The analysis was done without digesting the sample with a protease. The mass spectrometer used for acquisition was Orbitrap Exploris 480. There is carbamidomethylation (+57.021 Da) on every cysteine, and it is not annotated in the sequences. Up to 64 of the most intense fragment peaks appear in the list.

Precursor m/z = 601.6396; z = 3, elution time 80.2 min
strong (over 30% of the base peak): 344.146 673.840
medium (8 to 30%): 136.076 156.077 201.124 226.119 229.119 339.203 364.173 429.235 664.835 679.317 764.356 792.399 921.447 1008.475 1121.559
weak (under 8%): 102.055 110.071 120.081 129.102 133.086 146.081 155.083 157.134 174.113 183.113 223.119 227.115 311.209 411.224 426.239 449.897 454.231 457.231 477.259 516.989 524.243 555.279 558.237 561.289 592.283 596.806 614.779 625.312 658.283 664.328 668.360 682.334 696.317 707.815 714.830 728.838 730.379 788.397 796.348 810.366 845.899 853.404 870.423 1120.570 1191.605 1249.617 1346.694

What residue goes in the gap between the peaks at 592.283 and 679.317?
Peak-to-peak difference 87.034; matches serine (S), residue mass 87.032.

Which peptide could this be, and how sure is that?
LDDLPGALSELSDLHAH
Posterior probability: 99%

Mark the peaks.
immonium E (102.055); immonium H (110.071); PG internal (155.083); y1 (156.077); a2 (201.124); PGA internal (226.119); y2 (227.115); b2 (229.119); LPGA internal (339.203); b3 (344.146); y3 (364.173); PGALS internal (426.239); a4 (429.235); b4 (457.231); y4 (477.259); PGALSE internal (555.279); y10 2+ (561.289); y5 (592.283); y11 2+ (596.806); y12 2+ (625.312); b7-H2O (664.328); y13-H2O 2+ (664.835); y13 2+ (673.840); y6 (679.317); b7 (682.334); y14 2+ (730.379); y7 (792.399); y8 (921.447); y9 (1008.475); y10 (1121.559); y12 (1249.617)

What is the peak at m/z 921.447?
The annotation at m/z 921.447 is y8, which stands for the last 8 residues (ELSDLHAH), charge 1+.

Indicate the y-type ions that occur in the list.
y1, y2, y3, y4, y5, y6, y7, y8, y9, y10, y11, y12, y13 and y14.

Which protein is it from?
Hemoglobin subunit alpha (HBA, P01966, Bos taurus), residues 74 to 90.